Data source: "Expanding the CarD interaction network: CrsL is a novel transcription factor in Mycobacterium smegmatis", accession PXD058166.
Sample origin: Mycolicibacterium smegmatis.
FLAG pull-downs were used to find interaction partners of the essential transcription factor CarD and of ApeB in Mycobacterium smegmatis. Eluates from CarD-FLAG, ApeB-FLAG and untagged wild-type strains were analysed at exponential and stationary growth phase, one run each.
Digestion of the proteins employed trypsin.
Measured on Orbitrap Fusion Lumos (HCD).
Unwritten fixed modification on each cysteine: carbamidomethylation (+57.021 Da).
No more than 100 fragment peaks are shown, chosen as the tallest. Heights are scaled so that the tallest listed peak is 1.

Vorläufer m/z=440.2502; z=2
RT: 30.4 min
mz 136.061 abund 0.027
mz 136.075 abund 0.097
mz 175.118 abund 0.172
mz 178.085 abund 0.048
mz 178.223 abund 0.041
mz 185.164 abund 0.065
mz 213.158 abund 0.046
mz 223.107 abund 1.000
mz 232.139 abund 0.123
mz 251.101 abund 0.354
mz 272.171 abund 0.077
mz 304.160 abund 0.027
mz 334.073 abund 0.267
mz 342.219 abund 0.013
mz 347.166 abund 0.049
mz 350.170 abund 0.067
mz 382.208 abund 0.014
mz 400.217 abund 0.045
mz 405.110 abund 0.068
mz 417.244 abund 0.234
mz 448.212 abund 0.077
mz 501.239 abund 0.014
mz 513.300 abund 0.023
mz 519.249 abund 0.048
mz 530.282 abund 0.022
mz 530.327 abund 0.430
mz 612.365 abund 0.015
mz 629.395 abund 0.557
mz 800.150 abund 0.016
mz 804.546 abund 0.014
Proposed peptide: SYVILER (0.99)
Monoisotopic mass: 878.4862 Da | Precursor error: -0.4 ppm | Cleavages seen: 5 of 6 | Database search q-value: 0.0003 | Source protein: FAD-containing monooxygenase EthA (ethA, A0R665) | Residues: 31-37 | Species: Mycolicibacterium smegmatis | Order not shown by the fragments: S1-Y2
Assigned peaks: immonium Y 136.075, y1 175.118, internal VI-CO 185.164, internal VI 213.158, a2 223.107, b2 251.101, y2 304.160, b3 350.170, y3-NH3 400.217, y3 417.244, y4-NH3 513.300, y4 530.327, y5-NH3 612.365, y5 629.395